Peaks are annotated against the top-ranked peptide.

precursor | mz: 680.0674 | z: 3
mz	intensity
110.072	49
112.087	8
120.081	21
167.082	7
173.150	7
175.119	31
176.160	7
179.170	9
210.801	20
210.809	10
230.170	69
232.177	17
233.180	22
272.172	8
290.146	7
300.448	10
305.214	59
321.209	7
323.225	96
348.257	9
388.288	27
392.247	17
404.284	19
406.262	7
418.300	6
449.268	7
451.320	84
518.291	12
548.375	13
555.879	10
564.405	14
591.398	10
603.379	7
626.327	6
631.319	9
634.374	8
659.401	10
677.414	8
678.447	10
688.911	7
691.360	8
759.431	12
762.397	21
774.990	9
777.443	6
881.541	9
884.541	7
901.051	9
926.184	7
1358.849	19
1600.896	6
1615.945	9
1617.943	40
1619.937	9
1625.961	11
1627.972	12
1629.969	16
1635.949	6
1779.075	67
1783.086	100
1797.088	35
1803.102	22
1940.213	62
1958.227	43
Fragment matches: {"451.32": "y1", "564.41": "y2", "678.45": "y3", "555.88": "y4 2+", "591.40": "y5 2+", "392.25": "b1", "449.27": "b2", "774.99": "y9-H3PO4 2+", "518.29": "b3-H3PO4", "759.43": "b5-H3PO4", "688.91": "b8-H3PO4 2+", "305.21": "intact tag"}
Likeliest peptide: (+304.21)-SGS(+79.97)IQAK(+304.21)NLK(+304.21)
Assignment confidence: fairly high
Chemical formula: C68[13C]21H156N17[15N]6O27P; Precursor error: -0.1 ppm; Bond coverage: 7 of 9; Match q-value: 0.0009; Species: Homo sapiens; Observed mass: 2037.180 Da

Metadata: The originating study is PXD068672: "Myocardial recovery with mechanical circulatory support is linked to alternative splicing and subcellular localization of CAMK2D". Origin (species): Homo sapiens. Recorded for this sample: material: left ventricular myocardium. Proteins were digested with trypsin. Analysis was carried out on Q Exactive HF-X. These are deconvoluted peaks, so an ion of higher charge, the precursor included, can appear at its 1+ m/z.